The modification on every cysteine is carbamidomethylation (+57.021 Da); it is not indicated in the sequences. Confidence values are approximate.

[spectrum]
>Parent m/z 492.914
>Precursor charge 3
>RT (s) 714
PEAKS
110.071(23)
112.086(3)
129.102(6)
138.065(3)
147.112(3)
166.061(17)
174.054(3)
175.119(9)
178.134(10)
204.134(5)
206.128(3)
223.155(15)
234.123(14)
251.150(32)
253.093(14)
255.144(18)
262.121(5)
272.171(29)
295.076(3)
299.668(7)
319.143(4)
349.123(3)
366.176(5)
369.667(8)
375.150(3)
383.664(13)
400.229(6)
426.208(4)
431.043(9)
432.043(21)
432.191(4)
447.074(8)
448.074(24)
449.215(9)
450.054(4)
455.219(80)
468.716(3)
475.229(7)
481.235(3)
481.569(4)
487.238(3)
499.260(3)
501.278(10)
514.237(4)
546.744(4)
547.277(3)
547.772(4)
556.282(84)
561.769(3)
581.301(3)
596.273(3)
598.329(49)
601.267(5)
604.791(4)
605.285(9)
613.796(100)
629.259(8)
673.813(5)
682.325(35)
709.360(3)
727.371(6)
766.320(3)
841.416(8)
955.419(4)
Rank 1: LHDNRNEPTQPR (confidence 99%)
Chemical formula: C60H97N23O21
Matched intensity: 71%
Backbone bonds with an ion: 11 of 11
Precursor neutral mass: 1475.720 Da
Order not fixed by the main ion series: none
Matched peaks:
- 613.796: y10++
- 556.282: y9++
- 455.219: y11+++
- 598.329: y5
- 682.325: y11++
- 251.150: b2
- 272.171: y2
- 110.071: imm. H
- 255.144: y2-NH3
- 223.155: a2
- 253.093: int. HD
- 501.278: y4
- 605.285: y10-NH3++
- 175.119: y1
- 841.416: y7
- 299.668: y5++
- 400.229: y3
- 727.371: y6
- 673.813: y11-NH3++
- 366.176: b3
- 604.791: y10-H2O++
- 547.772: y9-NH3++
- 514.237: int. NRNE
- 547.277: y9-H2O++
- 581.301: y5-NH3
- 499.260: y8++
- 709.360: y6-H2O
- 487.238: prec-NH3+++
- 112.086: imm. R-NH3

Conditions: organism=Homo sapiens. The sample: clinical group: histologically normal; time: adult; material: prostate; extract: basic reversed-phase peptide fractionation; method: basic reversed-phase fractionation, LTQ Orbitrap Elite; fraction: 21. Precursors were fragmented using HCD.